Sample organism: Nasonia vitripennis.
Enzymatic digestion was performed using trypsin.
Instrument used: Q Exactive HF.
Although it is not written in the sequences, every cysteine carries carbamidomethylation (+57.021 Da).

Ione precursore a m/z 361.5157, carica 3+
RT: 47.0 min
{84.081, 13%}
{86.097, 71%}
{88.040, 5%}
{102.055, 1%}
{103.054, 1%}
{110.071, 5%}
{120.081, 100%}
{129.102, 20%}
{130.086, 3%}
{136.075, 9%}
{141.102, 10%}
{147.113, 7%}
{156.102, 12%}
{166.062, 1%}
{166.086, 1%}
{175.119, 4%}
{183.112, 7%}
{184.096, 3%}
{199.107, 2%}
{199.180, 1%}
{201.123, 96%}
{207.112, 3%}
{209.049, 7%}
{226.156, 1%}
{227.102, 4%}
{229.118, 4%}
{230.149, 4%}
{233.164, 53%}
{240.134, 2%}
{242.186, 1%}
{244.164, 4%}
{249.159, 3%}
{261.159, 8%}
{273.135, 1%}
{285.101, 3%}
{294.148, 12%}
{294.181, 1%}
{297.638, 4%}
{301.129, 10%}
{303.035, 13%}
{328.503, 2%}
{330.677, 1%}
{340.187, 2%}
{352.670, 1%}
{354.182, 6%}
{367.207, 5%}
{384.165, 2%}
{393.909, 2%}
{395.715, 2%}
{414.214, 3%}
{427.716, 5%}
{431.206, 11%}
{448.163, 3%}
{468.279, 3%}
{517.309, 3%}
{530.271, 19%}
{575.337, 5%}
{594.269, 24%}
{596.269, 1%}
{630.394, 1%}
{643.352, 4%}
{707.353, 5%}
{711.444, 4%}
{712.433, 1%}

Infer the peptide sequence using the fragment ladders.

The precursor is at m/z 361.5157, its charge is 3+, and its neutral mass is 1081.525 Da.

y ions: C-terminus first, starting mass water plus a proton (19.018):
y1 147.113: +128.095 = K
y2 294.148: +147.035 = M(+15.99)
y3 431.206: +137.058 = H
y4 594.269: +163.063 = Y
y5 707.353: +113.084 = L/I
The gap from the last y ion to the whole peptide (MH+) is 375.18, which corresponds to an unread stretch

These singly charged ions give only part of the sequence: [375.18]LYHM[Oxidation]K. Leu and Ile weigh the same, so both are written L.

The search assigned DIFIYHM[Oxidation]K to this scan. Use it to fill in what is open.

Gap 375.18 -> DIF (375.179)
Peptide mass: 1081.527 Da (calculated).

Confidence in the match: secure
Annotation:
- 84.081: K-NH3 immonium
- 86.097: L/I immonium
- 88.040: a1+
- 110.071: H immonium
- 120.081: F immonium
- 129.102: y1-H2O+
- 130.086: y1-NH3+
- 136.075: Y immonium
- 147.113: y1+
- 201.123: a2+
- 229.118: b2+
- 230.149: y2-CH4SO+
- 233.164: int. IF-CO
- 261.159: int. IF
- 273.135: int. YH-CO
- 285.101: int. HM[Oxidation]
- 294.148: y2+
- 297.638: y4++
- 301.129: int. YH
- 354.182: y5++
- 367.207: y3-CH4SO+
- 395.715: y6-CH4SO++
- 414.214: int. IYH
- 427.716: y6++
- 431.206: y3+
- 448.163: int. YHM[Oxidation]
- 530.271: y4-CH4SO+
- 594.269: y4+
- 643.352: y5-CH4SO+
- 707.353: y5+